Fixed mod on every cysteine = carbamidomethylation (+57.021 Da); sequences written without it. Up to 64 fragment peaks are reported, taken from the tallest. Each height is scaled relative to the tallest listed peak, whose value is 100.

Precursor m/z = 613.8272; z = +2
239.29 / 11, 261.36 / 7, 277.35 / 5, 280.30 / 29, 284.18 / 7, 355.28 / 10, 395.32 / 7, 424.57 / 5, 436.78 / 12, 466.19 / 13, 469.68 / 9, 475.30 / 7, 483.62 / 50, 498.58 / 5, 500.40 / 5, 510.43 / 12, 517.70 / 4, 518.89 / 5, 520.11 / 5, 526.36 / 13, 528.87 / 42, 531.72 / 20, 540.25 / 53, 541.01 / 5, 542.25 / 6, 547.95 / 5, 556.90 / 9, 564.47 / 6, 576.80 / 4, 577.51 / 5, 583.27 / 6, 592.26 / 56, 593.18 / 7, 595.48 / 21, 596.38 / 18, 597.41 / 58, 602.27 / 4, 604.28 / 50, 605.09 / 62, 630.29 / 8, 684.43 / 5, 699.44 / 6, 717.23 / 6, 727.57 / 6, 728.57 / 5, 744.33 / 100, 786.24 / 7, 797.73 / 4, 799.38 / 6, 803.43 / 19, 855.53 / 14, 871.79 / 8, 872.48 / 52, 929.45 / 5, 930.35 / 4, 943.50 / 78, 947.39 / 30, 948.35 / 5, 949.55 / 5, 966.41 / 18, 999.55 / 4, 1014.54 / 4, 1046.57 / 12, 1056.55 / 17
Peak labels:
280.30,y2
284.18,b3
355.28,b4
395.32,y3
436.78,y7 2+
466.19,b5-NH3
510.43,y4
528.87,y9 2+
564.47,y10 2+
597.41,y5
605.09,prec-H2O 2+
630.29,b6
699.44,b7-H2O
744.33,y6
855.53,y7-NH3
872.48,y7
929.45,b9-H2O
943.50,y8
947.39,b9
948.35,b9 iso1
1046.57,b10
1056.55,y9
Candidate: VAIAQFSDDVR(+6)
Confidence in the match: 0.99
Could also be: -
Molecular formula: C47[13C]6H85N15O18 | Precursor mass error: +0.0 ppm | Matched intensity: 54% | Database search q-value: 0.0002 | Protein: Collagen alpha-3(VI) chain (Col6a3, E9PWQ3) | Species: Mus musculus | Measured neutral mass: 1225.640 Da

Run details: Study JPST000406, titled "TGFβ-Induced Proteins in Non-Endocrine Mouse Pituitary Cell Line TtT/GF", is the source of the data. The sample was sourced from Mus musculus. Sample conditions: strain: TtT/GF; material: cultured cells; silac mix: vehicle (light) and TGFβ (heavy); fraction: fraction 3. Enzymatic digestion was performed using trypsin. Data acquired on LTQ Orbitrap. Fragment tolerance: 0.5 m/z.